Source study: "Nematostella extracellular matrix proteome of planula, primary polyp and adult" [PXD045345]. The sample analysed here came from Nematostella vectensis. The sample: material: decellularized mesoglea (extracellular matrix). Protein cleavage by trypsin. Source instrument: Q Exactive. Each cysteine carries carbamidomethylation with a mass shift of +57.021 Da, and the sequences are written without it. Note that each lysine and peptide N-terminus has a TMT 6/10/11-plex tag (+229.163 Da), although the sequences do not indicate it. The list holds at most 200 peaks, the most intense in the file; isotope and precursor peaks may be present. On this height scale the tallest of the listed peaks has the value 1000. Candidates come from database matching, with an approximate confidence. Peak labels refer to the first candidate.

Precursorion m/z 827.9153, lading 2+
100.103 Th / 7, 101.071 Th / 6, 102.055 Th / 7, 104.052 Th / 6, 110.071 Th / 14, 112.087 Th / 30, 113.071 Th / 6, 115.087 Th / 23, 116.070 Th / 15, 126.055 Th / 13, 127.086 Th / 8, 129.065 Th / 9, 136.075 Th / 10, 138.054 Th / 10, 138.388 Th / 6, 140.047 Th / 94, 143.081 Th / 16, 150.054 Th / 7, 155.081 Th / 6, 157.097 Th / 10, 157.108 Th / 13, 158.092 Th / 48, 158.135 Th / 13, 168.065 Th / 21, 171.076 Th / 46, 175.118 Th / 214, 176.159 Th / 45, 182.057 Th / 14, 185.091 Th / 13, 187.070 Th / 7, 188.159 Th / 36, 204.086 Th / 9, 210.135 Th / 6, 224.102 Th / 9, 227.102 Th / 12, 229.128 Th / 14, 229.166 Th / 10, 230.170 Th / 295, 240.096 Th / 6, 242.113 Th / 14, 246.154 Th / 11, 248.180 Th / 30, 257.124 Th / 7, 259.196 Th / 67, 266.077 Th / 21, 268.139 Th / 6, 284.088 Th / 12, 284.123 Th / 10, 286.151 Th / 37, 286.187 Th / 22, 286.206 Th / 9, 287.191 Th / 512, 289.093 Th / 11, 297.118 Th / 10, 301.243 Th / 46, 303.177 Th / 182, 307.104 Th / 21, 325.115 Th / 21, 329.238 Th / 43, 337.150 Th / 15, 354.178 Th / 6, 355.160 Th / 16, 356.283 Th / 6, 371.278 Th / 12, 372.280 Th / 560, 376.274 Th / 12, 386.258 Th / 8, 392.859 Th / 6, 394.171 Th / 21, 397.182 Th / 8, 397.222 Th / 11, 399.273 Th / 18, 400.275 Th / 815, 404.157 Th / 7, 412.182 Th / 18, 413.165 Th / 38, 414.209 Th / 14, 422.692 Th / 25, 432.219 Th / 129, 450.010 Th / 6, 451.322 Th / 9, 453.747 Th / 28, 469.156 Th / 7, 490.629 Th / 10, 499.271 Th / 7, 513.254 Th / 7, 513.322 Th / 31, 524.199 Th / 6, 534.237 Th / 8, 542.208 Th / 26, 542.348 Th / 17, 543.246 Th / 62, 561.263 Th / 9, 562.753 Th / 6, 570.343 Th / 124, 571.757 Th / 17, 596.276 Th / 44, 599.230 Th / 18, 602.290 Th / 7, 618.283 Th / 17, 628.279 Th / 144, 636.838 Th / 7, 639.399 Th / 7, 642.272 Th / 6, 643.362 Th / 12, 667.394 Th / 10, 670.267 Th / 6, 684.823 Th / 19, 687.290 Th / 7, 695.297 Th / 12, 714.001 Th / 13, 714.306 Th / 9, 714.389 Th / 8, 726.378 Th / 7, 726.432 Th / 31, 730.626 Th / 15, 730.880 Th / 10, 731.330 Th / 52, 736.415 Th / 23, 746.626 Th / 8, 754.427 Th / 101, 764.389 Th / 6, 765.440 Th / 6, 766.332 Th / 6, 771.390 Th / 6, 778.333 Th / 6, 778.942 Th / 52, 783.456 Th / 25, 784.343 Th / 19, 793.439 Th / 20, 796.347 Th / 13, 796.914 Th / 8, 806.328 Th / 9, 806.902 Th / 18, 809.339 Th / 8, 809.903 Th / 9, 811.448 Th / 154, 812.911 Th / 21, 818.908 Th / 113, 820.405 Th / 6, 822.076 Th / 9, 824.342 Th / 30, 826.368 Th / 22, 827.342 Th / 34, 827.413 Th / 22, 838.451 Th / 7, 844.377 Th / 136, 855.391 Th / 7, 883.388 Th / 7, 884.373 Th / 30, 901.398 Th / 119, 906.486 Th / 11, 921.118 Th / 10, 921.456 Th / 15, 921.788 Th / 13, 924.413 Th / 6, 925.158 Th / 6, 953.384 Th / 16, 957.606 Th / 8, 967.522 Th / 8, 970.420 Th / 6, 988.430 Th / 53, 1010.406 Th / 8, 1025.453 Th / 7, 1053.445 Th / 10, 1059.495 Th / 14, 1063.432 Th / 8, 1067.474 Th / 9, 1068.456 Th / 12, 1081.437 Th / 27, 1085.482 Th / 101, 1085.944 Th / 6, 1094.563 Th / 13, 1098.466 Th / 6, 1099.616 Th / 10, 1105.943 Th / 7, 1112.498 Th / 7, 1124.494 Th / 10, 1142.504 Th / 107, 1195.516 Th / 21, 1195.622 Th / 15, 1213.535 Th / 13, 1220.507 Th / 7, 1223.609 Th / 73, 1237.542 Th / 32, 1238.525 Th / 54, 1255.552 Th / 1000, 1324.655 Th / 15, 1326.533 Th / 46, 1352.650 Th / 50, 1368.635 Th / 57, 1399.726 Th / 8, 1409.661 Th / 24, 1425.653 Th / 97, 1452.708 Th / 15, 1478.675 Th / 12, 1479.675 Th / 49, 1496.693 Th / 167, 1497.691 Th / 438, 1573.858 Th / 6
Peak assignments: 101.071 is internal GA-CO; 102.055 is imm E; 112.087 is imm R-NH3; 127.086 is internal GP-CO; 129.065 is internal GA; 143.081 is internal P[+15.9949]G-CO; 155.081 is internal GP; 157.097 is internal PS-CO; 157.108 is y1-H2O; 158.092 is y1-NH3; 171.076 is internal P[+15.9949]G; 175.118 is y1; 185.091 is internal PS; 187.070 is internal GE; 224.102 is internal GPS-H2O; 227.102 is internal P[+15.9949]P[+15.9949]; 229.128 is y2-NH3; 230.170 is tag ion; 242.113 is internal GPS; 246.154 is y2; 259.196 is a1; 284.123 is internal GP[+15.9949]P[+15.9949]; 286.151 is y3-NH3; 287.191 is b1; 303.177 is y3; 355.160 is internal P[+15.9949]GPS; 372.280 is a2; 400.275 is b2; 412.182 is internal P[+15.9949]GPSG; 413.165 is internal P[+15.9949]P[+15.9949]GE; 414.209 is y4-H2O; 422.692 is y8 2+; 432.219 is y4; 513.322 is b3; 534.237 is y11-H2O 2+; 542.208 is internal P[+15.9949]P[+15.9949]GEE; 542.348 is a4; 543.246 is y11 2+; 561.263 is y5; 562.753 is y12-H2O 2+; 570.343 is b4; 571.757 is y12 2+; 599.230 is internal P[+15.9949]P[+15.9949]GEEG; 618.283 is y6; 628.279 is y13 2+; 639.399 is a5; 667.394 is b5; 684.823 is y14 2+; 714.306 is y7-NH3; 726.432 is a6; 731.330 is y7; 736.415 is b6-H2O; 754.427 is b6; 783.456 is a7; 793.439 is b7-H2O; 811.448 is b7; 818.908 is precursor-H2O 2+; 844.377 is y8; 883.388 is y9-H2O; 884.373 is y9-NH3; 901.398 is y9; 906.486 is b8-H2O; 970.420 is y10-H2O; 988.430 is y10; 1067.474 is y11-H2O; 1068.456 is y11-NH3; 1085.482 is y11; 1094.563 is b10; 1124.494 is y12-H2O; 1142.504 is y12; 1223.609 is b11; 1237.542 is y13-H2O; 1238.525 is y13-NH3; 1255.552 is y13; 1324.655 is a12; 1352.650 is b12; 1368.635 is y14; 1409.661 is b13
Candidate: GLP[+15.9949]GPSGP[+15.9949]P[+15.9949]GEEGAR (highly likely, 90%)
Chemical formula: C66[13C]4H112N19[15N]O26; Theoretical neutral mass: 1653.8161 Da; Mass error: -0.0 ppm; Explained intensity: 72%; Cleavages seen: 14 of 14; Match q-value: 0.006; Neutral mass: 1653.816 Da; Stretches of unproven order: none